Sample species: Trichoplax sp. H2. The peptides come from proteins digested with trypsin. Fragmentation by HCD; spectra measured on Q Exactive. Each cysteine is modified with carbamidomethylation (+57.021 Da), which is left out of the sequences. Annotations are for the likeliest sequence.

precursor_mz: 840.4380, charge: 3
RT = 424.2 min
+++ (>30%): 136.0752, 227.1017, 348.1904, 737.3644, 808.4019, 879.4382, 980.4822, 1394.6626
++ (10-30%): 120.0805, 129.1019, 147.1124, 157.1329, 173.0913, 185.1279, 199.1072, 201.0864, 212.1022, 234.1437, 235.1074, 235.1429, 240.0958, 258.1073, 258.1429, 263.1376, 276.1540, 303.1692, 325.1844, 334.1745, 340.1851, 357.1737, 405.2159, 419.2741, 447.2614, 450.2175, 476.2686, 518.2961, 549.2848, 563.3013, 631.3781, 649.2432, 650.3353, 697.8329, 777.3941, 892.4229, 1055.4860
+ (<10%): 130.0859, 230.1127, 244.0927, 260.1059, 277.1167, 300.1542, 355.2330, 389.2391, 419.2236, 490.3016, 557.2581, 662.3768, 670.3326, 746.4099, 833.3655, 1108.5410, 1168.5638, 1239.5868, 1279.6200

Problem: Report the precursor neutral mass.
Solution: Multiplying (m/z − 1.00728) by 3 gives a neutral mass of 2518.292 Da.

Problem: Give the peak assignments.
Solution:
147.1124 → y1 +K
234.1437 → y2 +S
450.2175 → y4 +TD
549.2848 → y5 +V
777.3941 → y7 +DL
892.4229 → y8 +D
1055.4860 → y9 +Y
1168.5638 → y10 +L
1394.6626 → y12 +PE
697.8329 → y12^2
201.0864 → b2 +AE
557.2581 → b5 +LNE
670.3326 → b6 +L
129.1019 → y1-H2O
130.0859 → y1-NH3
173.0913 → a2
340.1851 → LPE internal
355.2330 → LLQ internal
357.1737 → ELN internal
136.0752 → immonium Y

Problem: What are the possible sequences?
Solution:
- AELNELLQTLPELYDDLVTDSK 90%
Looks chimeric with: LAYVALDFEQEMQTAASSSSLEK (3+), giving b2 185.1279, y2 276.1540, b3 348.1904, y3 389.2391, b4 447.2614, y4 476.2686, b5 518.2961, y5 563.3013, b6 631.3781, y6 650.3353, y7 737.3644, b7 746.4099, y8 808.4019, y9 879.4382, y10 980.4822, y11 1108.5410, y12 1239.5868, b11 1279.6200